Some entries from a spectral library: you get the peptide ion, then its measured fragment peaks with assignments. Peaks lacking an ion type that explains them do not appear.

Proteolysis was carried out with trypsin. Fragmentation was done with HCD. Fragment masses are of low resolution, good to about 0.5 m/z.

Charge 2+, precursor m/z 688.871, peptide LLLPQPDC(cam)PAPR
175.0 | 30 (y1)
199.1 | 292 (a2)
209.0 | 22 (b2-H2O)
227.1 | 411 (b2)
255.1 | 56 (y2-NH3)
272.1 | 30 (y2)
440.2 | 94 (y4)
583.2 | 38 (y5-NH3)
600.2 | 349 (y5)
794.3 | 22 (y7-H2O)
795.3 | 68 (y7-NH3)
812.3 | 999 (y7)
813.3 | 253 (y7 isotope)
923.3 | 52 (y8-NH3)
940.4 | 85 (y8)
941.3 | 33 (y8 isotope)
1020.4 | 73 (y9-NH3)
1037.4 | 758 (y9)
1038.4 | 273 (y9 isotope)
1150.5 | 40 (y10)
P(correct): 99%